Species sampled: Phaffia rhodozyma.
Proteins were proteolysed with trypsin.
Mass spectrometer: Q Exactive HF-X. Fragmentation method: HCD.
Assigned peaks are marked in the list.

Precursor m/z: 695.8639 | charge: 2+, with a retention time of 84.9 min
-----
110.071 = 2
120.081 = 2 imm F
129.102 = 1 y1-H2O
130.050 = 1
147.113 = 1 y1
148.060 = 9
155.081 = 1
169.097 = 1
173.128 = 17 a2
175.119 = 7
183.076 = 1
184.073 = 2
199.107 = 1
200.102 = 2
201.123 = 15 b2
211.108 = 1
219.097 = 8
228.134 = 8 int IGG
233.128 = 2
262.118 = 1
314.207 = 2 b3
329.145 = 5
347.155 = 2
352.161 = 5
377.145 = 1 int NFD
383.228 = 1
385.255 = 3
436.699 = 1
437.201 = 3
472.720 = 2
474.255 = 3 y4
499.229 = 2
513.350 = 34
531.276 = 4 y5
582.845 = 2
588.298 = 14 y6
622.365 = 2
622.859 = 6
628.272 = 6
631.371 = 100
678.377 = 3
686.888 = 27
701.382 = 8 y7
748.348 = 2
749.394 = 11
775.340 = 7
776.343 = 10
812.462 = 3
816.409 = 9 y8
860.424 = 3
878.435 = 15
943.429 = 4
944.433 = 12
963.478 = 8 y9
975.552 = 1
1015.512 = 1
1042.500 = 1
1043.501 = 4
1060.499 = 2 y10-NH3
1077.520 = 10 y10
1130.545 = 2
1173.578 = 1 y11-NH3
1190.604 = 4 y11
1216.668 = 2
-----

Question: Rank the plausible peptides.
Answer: SLLNFDIGGPTEK (prob. 0.99)
Likely co-fragmented peptide: DVHFEFPAVQAE/2 at m/z 694.83, with y1 148.06, y2 219.10, y3 347.16, b3 352.16, b4 499.23, b5 628.27, b6 775.34, b8 943.43, b9 1042.50